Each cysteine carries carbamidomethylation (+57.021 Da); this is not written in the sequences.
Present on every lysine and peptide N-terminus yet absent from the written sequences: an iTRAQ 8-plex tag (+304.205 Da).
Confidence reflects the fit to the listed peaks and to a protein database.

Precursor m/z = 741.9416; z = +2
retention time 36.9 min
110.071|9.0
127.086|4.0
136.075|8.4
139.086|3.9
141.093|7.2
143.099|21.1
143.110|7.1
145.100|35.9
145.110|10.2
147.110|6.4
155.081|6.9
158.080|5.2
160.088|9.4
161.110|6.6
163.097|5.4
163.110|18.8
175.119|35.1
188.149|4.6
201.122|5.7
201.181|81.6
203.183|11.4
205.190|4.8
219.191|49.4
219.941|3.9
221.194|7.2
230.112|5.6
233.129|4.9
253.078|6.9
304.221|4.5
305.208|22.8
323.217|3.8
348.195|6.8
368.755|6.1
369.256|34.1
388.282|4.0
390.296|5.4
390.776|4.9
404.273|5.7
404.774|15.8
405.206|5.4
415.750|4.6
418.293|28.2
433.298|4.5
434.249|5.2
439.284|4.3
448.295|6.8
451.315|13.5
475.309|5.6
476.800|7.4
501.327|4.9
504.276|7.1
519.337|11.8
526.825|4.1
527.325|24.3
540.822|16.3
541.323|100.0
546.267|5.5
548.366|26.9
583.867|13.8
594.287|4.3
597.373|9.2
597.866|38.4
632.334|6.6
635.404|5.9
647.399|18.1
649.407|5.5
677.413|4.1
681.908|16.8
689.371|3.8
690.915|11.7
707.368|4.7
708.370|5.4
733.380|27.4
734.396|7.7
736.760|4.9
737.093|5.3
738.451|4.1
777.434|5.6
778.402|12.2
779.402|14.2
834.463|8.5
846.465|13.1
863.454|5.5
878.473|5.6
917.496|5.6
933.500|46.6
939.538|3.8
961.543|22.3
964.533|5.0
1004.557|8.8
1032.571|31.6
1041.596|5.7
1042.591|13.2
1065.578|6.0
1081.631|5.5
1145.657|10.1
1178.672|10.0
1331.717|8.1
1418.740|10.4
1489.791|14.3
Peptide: LTWETPK (0.90)
Elemental formula: C55[13C]14H111N15[15N]2O18
Monoisotopic mass: 1481.8703 Da
Mass error: -1.1 ppm
Order not shown by the fragments: W3-E4
Explained peaks:
y(1)	451.315
y(2)	548.366
y(3)	649.407
y(5)	964.533
y(6)	1065.578
b(1)	418.293
b(2)	519.337
b(4)	834.463
b(2)-18	501.327
b(5)-18	917.496
a(1)	390.296
intact tag	305.208
Looks chimeric with: KASGEIVSITQVTER [z=3] - y(1) 175.119, y(3) 405.206, y(4) 504.276, y(5) 632.334, y(6) 733.380, y(7) 846.465, b(5) 1081.631, y(13) 1418.740

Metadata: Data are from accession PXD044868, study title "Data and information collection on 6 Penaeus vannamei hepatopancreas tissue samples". Species: Penaeus vannamei. Recorded for this sample: material: hepatopancreas; treatment: white spot syndrome virus infection; time: 12 h post infection. Peptides were generated by digestion with trypsin. Acquisition instrument: Q Exactive HF.